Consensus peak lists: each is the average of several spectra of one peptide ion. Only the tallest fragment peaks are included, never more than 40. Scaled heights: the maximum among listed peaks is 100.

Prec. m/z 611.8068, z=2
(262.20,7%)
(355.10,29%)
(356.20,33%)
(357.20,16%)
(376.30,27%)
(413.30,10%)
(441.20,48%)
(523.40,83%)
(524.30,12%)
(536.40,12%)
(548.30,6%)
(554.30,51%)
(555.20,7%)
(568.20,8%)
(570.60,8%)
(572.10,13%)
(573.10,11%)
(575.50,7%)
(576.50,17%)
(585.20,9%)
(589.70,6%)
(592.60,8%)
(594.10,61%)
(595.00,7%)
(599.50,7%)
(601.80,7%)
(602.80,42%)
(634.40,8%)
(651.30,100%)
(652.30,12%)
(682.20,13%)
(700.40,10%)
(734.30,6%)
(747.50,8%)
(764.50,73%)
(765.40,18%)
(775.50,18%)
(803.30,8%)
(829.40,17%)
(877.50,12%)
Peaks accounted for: 651.30 -> y5, 523.40 -> y4, 764.50 -> y6, 554.30 -> b5-H2O, 441.20 -> b4-H2O, 602.80 -> precursor-H2O++, 376.30 -> y3, 765.40 -> y6 M+1, 829.40 -> b7-H2O, 572.10 -> b5, 524.30 -> y4 M+1, 652.30 -> y5 M+1, 877.50 -> y7, 700.40 -> b6, 634.40 -> y5-NH3, 747.50 -> y6-NH3, 555.20 -> b5-H2O M+1, 262.20 -> y2
Peptide candidates:
* ESEILQFNSR (prob. 99%)
PTMs: none; Explained intensity: 64%; Bond coverage: 6 of 9; Source protein: Sporulation-specific protein 15 (spo15, Q10411); Protein's organism: Schizosaccharomyces pombe; Order not shown by the fragments: E1-E3, S9-R10

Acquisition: Taxonomy: Schizosaccharomyces pombe. Fragmentation: CID. Low-resolution MS/MS; allow 0.5 m/z on fragment masses.